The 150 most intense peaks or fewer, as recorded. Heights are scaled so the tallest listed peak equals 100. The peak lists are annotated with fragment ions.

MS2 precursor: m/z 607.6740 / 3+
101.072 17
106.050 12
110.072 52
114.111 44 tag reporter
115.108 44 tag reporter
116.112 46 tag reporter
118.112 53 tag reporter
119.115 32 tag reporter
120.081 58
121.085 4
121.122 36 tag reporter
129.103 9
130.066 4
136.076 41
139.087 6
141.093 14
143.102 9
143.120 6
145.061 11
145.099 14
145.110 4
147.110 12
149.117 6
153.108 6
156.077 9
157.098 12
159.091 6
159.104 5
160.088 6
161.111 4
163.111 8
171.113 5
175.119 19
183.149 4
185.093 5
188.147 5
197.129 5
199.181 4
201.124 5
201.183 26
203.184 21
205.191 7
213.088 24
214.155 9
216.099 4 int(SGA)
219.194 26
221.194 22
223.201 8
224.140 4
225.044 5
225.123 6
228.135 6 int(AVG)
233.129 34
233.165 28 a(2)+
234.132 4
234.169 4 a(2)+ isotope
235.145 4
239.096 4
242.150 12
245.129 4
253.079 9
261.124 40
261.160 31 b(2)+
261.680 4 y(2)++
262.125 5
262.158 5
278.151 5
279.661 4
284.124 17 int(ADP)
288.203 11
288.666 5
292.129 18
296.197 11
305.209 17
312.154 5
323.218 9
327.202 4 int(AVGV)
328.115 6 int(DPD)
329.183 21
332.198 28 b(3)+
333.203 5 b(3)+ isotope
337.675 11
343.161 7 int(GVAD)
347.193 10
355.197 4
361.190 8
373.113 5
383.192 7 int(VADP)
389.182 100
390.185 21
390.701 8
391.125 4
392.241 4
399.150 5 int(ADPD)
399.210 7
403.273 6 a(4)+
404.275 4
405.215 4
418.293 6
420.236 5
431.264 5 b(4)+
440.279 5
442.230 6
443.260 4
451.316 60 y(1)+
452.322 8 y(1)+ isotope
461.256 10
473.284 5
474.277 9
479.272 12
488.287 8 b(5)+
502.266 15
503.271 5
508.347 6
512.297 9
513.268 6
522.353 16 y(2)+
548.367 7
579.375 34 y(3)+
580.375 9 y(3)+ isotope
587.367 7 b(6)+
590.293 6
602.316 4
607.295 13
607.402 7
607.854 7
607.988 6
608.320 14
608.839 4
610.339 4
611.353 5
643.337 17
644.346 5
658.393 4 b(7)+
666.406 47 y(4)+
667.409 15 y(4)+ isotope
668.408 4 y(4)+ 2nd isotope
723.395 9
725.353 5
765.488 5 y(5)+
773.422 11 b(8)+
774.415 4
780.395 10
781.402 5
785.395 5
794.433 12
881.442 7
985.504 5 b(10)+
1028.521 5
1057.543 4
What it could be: {"FLAVGVADPDAVSGAK[iTRAQ8plex]": "99%"}
Calculated mass: 1819.9987 Da
Error: +0.8 ppm
Protein: Fibronectin type-III domain-containing protein (C7M84_009145, A0A3R7PHX2)
Residues: 1878-1893
Neutral mass: 1820.000 Da
Order not fixed by the main ion series: F1-L2, P9-D10

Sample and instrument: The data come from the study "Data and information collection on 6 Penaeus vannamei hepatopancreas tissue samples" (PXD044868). This sample is of Penaeus vannamei origin. Proteolysis was carried out with trypsin. MS/MS acquired on Q Exactive HF.